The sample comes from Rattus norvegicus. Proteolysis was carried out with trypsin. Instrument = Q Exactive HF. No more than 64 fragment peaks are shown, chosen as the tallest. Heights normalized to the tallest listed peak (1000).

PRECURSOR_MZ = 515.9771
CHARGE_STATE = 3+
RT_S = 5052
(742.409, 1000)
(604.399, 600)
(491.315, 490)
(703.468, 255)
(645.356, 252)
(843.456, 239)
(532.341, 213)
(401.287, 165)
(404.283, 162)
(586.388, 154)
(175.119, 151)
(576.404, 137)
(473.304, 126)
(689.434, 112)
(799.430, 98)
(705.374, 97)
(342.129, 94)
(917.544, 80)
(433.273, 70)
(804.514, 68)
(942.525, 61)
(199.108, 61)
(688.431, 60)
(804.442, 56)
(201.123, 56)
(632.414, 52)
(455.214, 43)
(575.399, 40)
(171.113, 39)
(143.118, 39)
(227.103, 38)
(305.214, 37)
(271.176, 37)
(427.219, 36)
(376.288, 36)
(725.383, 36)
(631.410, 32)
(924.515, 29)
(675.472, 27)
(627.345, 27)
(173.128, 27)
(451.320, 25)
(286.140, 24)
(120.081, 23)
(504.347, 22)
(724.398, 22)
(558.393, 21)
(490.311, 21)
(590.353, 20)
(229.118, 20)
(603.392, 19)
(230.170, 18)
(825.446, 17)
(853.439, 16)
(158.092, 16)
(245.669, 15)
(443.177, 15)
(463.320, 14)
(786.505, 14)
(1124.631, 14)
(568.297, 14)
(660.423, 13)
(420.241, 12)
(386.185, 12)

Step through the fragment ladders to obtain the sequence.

In neutral form, the 3+ precursor at m/z 515.9771 has a mass of 1544.909 Da.

y series, read from the C-terminus, starting from water plus a proton (19.018):
y1 175.119: +156.101 = R
y3 401.287: +226.168 = maybe L/I + L/I
y5 645.356: +244.069 = perhaps D + E, or M(+15.99) + P (order unknown)
y6 742.409: +97.053 = P
y7 843.456: +101.047 = T
y8 942.525: +99.069 = V
The whole peptide (MH+) lies 603.39 above the last y ion, matching a gap of unknown composition

From the N-terminus, the b series, with one proton (1.007) as its origin:
b1 404.283: +403.276 = V with the terminal +304.21
b2 491.315: +87.032 = S
b3 604.399: +113.084 = L/I
b4 703.468: +99.069 = V
b5 804.514: +101.046 = T

So far the sequence reads [TMTpro]-VSLVTP[244.069][226.168]R, with masses in place of the unread parts. Each L may be isoleucine.

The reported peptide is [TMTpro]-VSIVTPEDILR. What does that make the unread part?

244.069 Da is ED, whose residues add up to 244.070.
226.168 Da is IL, whose residues add up to 226.168.
Peptide mass: 1544.910 Da (calculated).

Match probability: 99%
Peaks accounted for: {"y_1": 175.119, "y_3": 401.287, "y_5": 645.356, "y_6": 742.409, "y_7": 843.456, "y_8": 942.525, "b_1": 404.283, "b_2": 491.315, "b_3": 604.399, "b_4": 703.468, "b_5": 804.514, "y_1-NH3": 158.092, "y_2-NH3": 271.176, "y_5-H2O": 627.345, "y_6-H2O": 724.398, "y_6-NH3": 725.383, "y_7-H2O": 825.446, "y_8-H2O": 924.515, "y_10-H2O": 1124.631, "b_2-H2O": 473.304, "b_3-H2O": 586.388, "b_5-H2O": 786.505, "a_1": 376.288, "a_2": 463.320, "a_3": 576.404, "a_4": 675.472, "int(TP-CO)": 171.113, "int(SI-CO)": 173.128, "int(TP)": 199.108, "int(SI)": 201.123, "int(PE)": 227.103, "int(DI)": 229.118, "int(PED)": 342.129, "int(VTPE)": 427.219, "int(TPED)": 443.177, "int(PEDI)": 455.214, "int(PEDIL)": 568.297, "intact tag": 305.214}